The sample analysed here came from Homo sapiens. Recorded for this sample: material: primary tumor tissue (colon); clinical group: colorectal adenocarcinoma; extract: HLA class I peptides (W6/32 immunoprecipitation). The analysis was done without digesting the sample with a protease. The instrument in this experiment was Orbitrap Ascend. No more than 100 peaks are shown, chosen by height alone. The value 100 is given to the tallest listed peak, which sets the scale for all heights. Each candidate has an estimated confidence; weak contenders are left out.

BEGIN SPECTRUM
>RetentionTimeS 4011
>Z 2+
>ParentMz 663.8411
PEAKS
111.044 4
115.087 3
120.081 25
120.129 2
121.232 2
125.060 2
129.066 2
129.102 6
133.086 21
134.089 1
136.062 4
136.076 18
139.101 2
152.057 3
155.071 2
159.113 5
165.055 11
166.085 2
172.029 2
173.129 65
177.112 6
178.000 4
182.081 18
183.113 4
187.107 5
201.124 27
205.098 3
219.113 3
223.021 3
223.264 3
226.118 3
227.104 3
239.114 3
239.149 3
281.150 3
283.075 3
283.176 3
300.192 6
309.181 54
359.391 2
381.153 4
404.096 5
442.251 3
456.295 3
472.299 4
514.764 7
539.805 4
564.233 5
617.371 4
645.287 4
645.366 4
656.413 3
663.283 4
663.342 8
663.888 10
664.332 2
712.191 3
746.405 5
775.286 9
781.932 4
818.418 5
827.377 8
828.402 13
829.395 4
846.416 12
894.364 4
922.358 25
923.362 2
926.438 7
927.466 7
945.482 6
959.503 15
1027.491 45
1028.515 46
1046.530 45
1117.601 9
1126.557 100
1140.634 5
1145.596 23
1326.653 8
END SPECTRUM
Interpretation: TVVTVRDGMSVY, probability 0.99
Chemical formula: C57H95N15O19S; Share of listed intensity explained: 56%; Cleavages seen: 8 of 11; Protein's organism: Homo sapiens; Neutral mass: 1325.668 Da
Peak annotations: Imm-Y (136.076) | int. SV-28 (159.113) | a2 (173.129) | y1 (182.081) | b2-18 (183.113) | int. SV (187.107) | b2 (201.124) | y2 (281.150) | b3 (300.192) | int. VTVR (456.295) | b10-18(2+) (514.764) | b6 (656.413) | y7 (827.377) | y8 (926.438) | b9 (959.503) | y9 (1027.491) | b10-18 (1028.515) | b10 (1046.530) | a11 (1117.601) | y10 (1126.557) | b11 (1145.596)